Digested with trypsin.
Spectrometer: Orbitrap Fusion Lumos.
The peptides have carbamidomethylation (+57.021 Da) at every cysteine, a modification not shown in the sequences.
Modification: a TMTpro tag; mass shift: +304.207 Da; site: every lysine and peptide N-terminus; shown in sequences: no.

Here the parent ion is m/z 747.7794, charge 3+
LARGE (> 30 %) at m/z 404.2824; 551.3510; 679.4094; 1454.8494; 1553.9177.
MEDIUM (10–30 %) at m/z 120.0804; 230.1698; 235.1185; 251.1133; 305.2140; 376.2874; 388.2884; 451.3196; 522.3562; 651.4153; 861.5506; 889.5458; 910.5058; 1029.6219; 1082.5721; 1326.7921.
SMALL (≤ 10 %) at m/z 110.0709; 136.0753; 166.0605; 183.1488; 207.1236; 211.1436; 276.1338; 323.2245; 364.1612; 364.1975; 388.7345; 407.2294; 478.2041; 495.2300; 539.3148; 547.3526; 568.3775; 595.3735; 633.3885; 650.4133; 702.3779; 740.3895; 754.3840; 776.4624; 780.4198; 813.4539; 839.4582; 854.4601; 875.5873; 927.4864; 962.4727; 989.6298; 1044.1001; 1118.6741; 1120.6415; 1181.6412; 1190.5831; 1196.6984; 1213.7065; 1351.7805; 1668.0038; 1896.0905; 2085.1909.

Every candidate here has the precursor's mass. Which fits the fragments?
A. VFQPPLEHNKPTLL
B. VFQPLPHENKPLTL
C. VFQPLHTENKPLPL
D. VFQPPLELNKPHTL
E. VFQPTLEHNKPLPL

B, which is VFQPLPHENKPLTL. In terms of matched b and y ions, the counts are 7 for A, 9 for B, 5 for C, 4 for D and 4 for E.

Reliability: 99%
Peak assignments:
Imm-H	110.0709
Imm-F	120.0804
cleaved tag	305.2140
int. PHE	364.1612
a1	376.2874
b1	404.2824
int. PHEN	478.2041
b2	551.3510
a3	651.4153
b3	679.4094
b4	776.4624
int. HENK	813.4539
a5	861.5506
y5	875.5873
b5	889.5458
int. PHENK	910.5058
y6	989.6298
y7	1118.6741
b11	1896.0905